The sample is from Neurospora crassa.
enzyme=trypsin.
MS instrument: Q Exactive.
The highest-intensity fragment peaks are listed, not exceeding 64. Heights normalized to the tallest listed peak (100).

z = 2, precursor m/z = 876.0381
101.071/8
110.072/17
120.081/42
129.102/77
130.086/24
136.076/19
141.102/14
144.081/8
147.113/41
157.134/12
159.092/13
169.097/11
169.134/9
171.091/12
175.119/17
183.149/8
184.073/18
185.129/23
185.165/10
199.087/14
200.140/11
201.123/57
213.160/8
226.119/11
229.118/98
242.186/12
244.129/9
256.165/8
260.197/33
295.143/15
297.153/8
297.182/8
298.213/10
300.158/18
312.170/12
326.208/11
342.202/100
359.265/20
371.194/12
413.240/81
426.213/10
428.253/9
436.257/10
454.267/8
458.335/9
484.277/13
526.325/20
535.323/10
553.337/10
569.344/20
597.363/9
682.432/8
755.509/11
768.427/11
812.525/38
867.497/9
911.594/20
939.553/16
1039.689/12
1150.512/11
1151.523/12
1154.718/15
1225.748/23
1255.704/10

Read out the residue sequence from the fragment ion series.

The precursor sits at m/z 876.0381 with charge 2+, so the neutral mass is 1750.062 Da.

y series, C-terminal end first, starting from the mass of water plus a proton (19.018):
y1 147.113: +128.095 = K
y2 260.197: +113.084 = L/I
y3 359.265: +99.068 = V
y4 458.335: +99.070 = V
y(n) 755.509: +297.174 = a gap (residues unknown)
y(n) 812.525: +57.016 = G
y(n) 911.594: +99.069 = V
y(n) 1039.689: +128.095 = K
y(n) 1154.718: +115.029 = D
y(n) 1225.748: +71.030 = A
Subtracting the last y ion from MH+: 525.32 = a gap (residues unknown)

b ladder (N-terminus first), start = proton (1.007):
b2 229.118: +228.111 = perhaps D + L/I, or E + V, or M + P (order unknown)
b3 342.202: +113.084 = L/I
b4 413.240: +71.038 = A
b5 526.325: +113.085 = L/I
b6 597.363: +71.038 = A
b(n) 939.553: +342.190 = perhaps R + W (order unknown)

From these steps alone: [228.111]LALADKVG[297.174]VVLK. Each L may be isoleucine.

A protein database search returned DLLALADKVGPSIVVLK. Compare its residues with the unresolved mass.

DL weighs 228.111, for the gap of 228.111.
PSI weighs 297.169, for the gap of 297.174.
The peptide's calculated mass is 1750.060 Da.

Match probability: 99%
Peaks accounted for: 129.10 (y1-H2O), 130.09 (y1-NH3), 147.11 (y1), 157.13 (int. LA-CO), 185.13 (int. LA), 185.17 (int. IV-CO), 201.12 (a2), 213.16 (int. IV), 229.12 (b2), 242.19 (y2-H2O), 244.13 (int. DK), 256.17 (int. ALA), 260.20 (y2), 298.21 (int. LLA), 300.16 (int. LAD), 342.20 (b3), 359.27 (y3), 371.19 (int. ALAD), 413.24 (b4), 428.25 (int. LADK), 458.34 (y4), 526.33 (b5), 569.34 (y11-NH3++), 597.36 (b6), 755.51 (y7), 812.53 (y8), 911.59 (y9), 939.55 (b9), 1039.69 (y10), 1154.72 (y11), 1225.75 (y12)